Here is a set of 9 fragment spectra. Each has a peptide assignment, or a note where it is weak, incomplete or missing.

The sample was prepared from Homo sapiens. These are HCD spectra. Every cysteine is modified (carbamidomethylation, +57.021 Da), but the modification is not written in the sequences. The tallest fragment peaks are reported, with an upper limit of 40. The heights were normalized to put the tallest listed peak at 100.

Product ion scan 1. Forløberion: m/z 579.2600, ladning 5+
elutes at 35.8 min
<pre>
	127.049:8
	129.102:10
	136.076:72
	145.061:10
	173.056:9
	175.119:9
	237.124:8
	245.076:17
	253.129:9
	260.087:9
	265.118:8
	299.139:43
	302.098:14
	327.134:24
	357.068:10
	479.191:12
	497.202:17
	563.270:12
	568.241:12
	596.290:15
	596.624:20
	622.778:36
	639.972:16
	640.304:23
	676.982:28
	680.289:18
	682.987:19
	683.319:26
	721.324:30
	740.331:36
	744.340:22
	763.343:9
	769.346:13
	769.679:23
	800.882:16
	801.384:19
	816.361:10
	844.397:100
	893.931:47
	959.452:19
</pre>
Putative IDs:
1. YYTSASGDEMVSLKDYCTRM(ox)KENQ	0.80
2. YYTSASGDEM(ox)VSLKDYCTRMKENQ	0.10
Too few site-determining ions to place the modification firmly.
Assignments (best match): Imm-Y 136.076; a2 299.139; int. GDE 302.098; b2 327.134; b5-18 568.241; y14^3+ 596.624; y15^3+ 640.304; y16^3+ 683.319; y19^3+ 769.679; y12^2+ 801.384

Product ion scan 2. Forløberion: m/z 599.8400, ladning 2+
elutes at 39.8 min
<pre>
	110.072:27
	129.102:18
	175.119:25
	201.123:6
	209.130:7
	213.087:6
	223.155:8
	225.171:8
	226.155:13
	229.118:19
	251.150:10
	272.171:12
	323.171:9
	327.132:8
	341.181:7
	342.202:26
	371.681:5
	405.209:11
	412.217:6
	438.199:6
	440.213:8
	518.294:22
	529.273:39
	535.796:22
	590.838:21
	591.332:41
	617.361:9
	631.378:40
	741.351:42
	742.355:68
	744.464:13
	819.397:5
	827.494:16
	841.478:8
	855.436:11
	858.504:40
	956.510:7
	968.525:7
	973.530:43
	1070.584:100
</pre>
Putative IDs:
1. KPDNILITER	0.90
Share of listed intensity explained: 57%
Assignments: y1 175.119; b2-17 209.130; int. PD 213.087; b2 226.155; b3-18 323.171; int. PDN 327.132; b3 341.181; y3 405.209; b4-17 438.199; int. PDNI 440.213; y4 518.294; y9^2+ 535.796; p-18^2+ 590.838; p-17^2+ 591.332; y5 631.378; y6 744.464; y7-17 841.478; y7 858.504; y8-17 956.510; y8 973.530; y9 1070.584

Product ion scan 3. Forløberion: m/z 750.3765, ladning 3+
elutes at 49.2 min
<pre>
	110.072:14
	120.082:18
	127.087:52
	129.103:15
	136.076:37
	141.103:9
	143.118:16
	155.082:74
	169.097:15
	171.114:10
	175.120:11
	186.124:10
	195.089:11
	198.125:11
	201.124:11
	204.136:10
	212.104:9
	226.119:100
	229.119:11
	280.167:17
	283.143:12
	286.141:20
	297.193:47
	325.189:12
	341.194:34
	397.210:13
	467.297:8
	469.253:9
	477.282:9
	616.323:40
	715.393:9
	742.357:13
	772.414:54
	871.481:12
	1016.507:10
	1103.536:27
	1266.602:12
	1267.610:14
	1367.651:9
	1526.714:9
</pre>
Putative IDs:
1. (carb)-PAVGIDLGTTYSCVGVFQHGK	0.90
Share of listed intensity explained: 36%
Assignments: Imm-H 110.072; Imm-F 120.082; y1-18 129.103; Imm-Y 136.076; y2-18 186.124; y2 204.136; b2 212.104; int. GID 286.141; y3 341.194; y4 469.253; y5 616.323; y6 715.393; y13^2+ 742.357; y7 772.414; y8 871.481

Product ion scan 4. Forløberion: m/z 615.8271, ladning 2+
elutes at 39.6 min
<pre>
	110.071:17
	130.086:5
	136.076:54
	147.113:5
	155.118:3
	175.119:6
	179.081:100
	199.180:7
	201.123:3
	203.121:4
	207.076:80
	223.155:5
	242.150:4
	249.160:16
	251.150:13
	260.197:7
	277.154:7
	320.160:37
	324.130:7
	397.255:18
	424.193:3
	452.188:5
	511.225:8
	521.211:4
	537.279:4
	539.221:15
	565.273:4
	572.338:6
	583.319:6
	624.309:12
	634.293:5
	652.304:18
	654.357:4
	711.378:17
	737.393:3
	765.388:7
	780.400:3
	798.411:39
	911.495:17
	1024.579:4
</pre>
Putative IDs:
1. (carb)-YLLSGAGEHLK	0.99
Share of listed intensity explained: 76%
Assignments: Imm-H 110.071; y1-17 130.086; Imm-Y 136.076; y1 147.113; a1 179.081; int. LS 201.123; b1 207.076; int. HL-28 223.155; int. HL 251.150; y2 260.197; b2 320.160; int. GEH 324.130; y3 397.255; y5 583.319; y6 654.357; y7 711.378; y8-18 780.400; y8 798.411; y9 911.495; y10 1024.579

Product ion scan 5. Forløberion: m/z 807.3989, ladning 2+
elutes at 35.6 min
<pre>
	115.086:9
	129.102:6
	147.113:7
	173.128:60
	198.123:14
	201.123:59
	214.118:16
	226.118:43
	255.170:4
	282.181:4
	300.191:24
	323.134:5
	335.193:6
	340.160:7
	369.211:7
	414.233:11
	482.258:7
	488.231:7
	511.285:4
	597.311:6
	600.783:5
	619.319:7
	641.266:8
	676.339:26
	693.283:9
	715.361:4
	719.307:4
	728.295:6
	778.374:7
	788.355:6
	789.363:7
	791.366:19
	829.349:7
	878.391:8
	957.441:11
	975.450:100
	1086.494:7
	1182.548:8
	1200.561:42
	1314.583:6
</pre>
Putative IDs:
1. SLVNPQPSN(deam)GHFSTK	0.99
Share of listed intensity explained: 85%
Assignments: y1-18 129.102; y1 147.113; a2 173.128; int. PQ-28 198.123; b2 201.123; int. VN 214.118; int. PQ 226.118; b3-18 282.181; b3 300.191; y3 335.193; int. NPQ 340.160; b4 414.233; y4 482.258; y9^2+ 488.231; b5 511.285; y11^2+ 600.783; y5 619.319; int. PSN(deam)GHF 641.266; y6 676.339; y7 791.366; y8 878.391; y9-18 957.441; y9 975.450; y11-18 1182.548; y11 1200.561

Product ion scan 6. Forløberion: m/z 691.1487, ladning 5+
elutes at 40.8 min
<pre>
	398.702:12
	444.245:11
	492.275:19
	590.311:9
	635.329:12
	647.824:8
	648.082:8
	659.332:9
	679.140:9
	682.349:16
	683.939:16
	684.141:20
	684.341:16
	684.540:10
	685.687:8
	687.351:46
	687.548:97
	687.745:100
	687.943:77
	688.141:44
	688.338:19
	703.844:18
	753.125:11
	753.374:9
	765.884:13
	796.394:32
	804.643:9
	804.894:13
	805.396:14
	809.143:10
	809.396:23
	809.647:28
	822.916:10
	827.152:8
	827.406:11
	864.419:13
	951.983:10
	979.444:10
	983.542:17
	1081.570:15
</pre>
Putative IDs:
1. TQDLFGTGGN(deam)TTGKGISATLHVTSNPVHAADSPAK	0.25
2. TQ(deam)DLFGTGGNTTGKGISATLHVTSNPVHAADSPAK	0.25
3. TQDLFGTGGNTTGKGISATLHVTSNPVHAADSPAK picked at isotope +1	0.10
Assignments (best match): y8^2+ 398.702; y13^2+ 647.824; y7 659.332; p-18^5+ 687.548; p-17^5+ 687.745; p-17^5+ isotope 687.943; p-17^5+ 2nd isotope 688.141; y14-18^2+ 688.338; y15^2+ 765.884; y8 796.394; y19^2+ 951.983

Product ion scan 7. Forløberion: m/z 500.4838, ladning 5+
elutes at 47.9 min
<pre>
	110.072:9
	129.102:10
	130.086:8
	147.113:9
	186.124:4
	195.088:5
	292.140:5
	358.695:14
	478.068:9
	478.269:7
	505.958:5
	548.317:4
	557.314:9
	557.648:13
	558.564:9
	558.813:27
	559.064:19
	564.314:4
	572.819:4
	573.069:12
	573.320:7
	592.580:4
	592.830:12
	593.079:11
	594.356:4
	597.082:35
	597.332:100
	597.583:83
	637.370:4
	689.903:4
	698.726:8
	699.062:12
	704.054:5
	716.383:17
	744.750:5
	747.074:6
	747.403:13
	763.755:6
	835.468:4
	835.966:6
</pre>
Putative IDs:
1. IPGHGQEVLIRLFKGHPETLEK	0.60
Assignments: Imm-H 110.072; y1-18 129.102; y1-17 130.086; y1 147.113; y6^2+ 358.695; y18^3+ 698.726; y18^3+ isotope 699.062; b19^3+ 704.054; y6 716.383

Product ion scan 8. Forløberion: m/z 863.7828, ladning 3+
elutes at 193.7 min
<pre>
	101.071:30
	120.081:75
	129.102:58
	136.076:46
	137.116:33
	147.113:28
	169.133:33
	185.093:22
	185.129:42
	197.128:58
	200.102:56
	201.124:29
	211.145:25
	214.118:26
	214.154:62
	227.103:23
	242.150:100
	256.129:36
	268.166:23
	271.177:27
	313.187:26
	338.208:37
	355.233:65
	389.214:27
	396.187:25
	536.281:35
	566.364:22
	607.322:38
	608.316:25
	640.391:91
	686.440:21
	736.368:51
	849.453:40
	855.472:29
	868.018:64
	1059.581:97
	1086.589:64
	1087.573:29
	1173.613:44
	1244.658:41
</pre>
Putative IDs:
1. KMQ(deam)GTLEDQIISANPLLEAFGNAK	0.35
2. KMQGTLEDQ(deam)IISANPLLEAFGNAK	0.30
3. KMQGTLEDQIISANPLLEAFGNAK picked at isotope +1	0.25
Assignments (best match): Imm-Q 101.071; Imm-F 120.081; y1-18 129.102; y1 147.113; y2-17 201.124; int. QII 355.233; y4 389.214; y5 536.281; y6 607.322; y7 736.368; y8 849.453; y10 1059.581; y11 1173.613; y12 1244.658

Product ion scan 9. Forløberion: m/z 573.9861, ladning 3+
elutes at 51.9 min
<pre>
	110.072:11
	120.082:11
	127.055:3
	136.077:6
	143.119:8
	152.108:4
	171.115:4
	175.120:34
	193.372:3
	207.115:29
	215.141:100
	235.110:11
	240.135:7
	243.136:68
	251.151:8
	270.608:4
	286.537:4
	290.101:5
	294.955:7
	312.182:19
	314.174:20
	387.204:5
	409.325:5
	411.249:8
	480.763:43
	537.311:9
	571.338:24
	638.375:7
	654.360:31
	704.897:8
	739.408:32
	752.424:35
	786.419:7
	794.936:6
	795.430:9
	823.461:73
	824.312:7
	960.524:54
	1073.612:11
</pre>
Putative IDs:
1. LEAVSFLHANNIVHR	0.99
Share of listed intensity explained: 88%
Assignments: Imm-H 110.072; Imm-F 120.082; int. AV-28 143.119; int. AV 171.115; y1 175.120; int. SF-28 207.115; a2 215.141; int. SF 235.110; b2 243.136; int. LH 251.151; y2 312.182; b3 314.174; y3 411.249; y8^2+ 480.763; y9^2+ 537.311; y5 638.375; y11^2+ 654.360; b13^2+ 704.897; y13^2+ 739.408; y6 752.424; y14-18^2+ 794.936; y14-17^2+ 795.430; y7 823.461; y8 960.524; y9 1073.612